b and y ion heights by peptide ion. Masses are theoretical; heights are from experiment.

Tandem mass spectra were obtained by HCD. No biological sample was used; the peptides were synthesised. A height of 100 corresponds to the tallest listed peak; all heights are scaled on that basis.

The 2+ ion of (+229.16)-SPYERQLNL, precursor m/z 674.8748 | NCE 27
246.145 12 y2
317.202 100 b1
359.229 4 y3
431.735 21 b5++
495.764 5 b6++
516.777 5 y8++
552.306 25 b7++
577.318 10 b3
609.327 57 b8++
643.389 22 y5
706.361 24 b4
862.462 3 b5
935.495 2 y7
1032.547 46 y8

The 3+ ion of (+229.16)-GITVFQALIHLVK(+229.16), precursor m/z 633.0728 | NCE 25
363.247 81 y4++
376.276 57 y1
419.789 22 y5++
475.344 83 y2
588.428 84 y3
600.392 13 b4
655.395 100 b10++
711.937 78 b11++
725.487 90 y4
761.471 46 b12++
838.571 23 y5
946.556 21 b7
1059.640 33 b8
1172.724 52 b9

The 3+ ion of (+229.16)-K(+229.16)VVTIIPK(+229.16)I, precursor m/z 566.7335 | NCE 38
293.710 10 y3++
294.218 13 b1++
343.752 22 b2++
350.252 1 y4++
393.286 33 b3++
443.810 64 b4++
489.360 7 y2
500.352 62 b5++
556.386 3 y8++
556.894 37 b6++
586.413 100 y3
587.428 31 b1
686.497 3 b2
699.497 14 y4
785.565 3 b3
812.581 4 y5
886.613 7 b4
913.628 8 y6
999.697 9 b5
1012.697 2 y7
1111.765 1 y8
1112.781 8 b6

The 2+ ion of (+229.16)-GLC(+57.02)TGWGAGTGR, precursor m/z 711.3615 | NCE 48
175.119 60 y1
232.140 19 y2
287.192 100 b1
333.188 6 y3
390.210 15 y4
400.276 51 b2
461.247 8 y5
518.268 16 y6
560.306 35 b3
661.354 23 b4
704.347 8 y7
718.376 34 b5
761.369 8 y8
862.417 4 y9
904.455 3 b6
961.476 6 b7
1022.447 2 y10

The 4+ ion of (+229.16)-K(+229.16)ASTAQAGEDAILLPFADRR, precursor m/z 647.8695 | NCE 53
166.114 15 y2++
175.119 93 y1
294.218 8 b1++
329.736 8 b2++
331.220 15 y2
373.252 18 b3++
381.206 7 y6++
423.776 47 b4++
459.295 53 b5++
523.324 100 b6++
558.843 29 b7++
587.353 19 b8++
587.428 10 b1
651.875 11 b9++
658.465 5 b2
709.388 35 b10++
745.497 6 b3
846.545 9 b4
917.582 9 b5
1045.641 4 b6

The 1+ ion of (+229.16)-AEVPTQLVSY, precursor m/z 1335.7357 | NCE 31
269.113 1 y2
301.207 8 b1
430.250 81 b2
529.318 100 b3
609.324 1 y5
626.371 9 b4
727.419 15 b5
807.425 7 y7
855.477 51 b6
906.493 2 y8
968.561 54 b7
1067.630 35 b8
1154.662 12 b9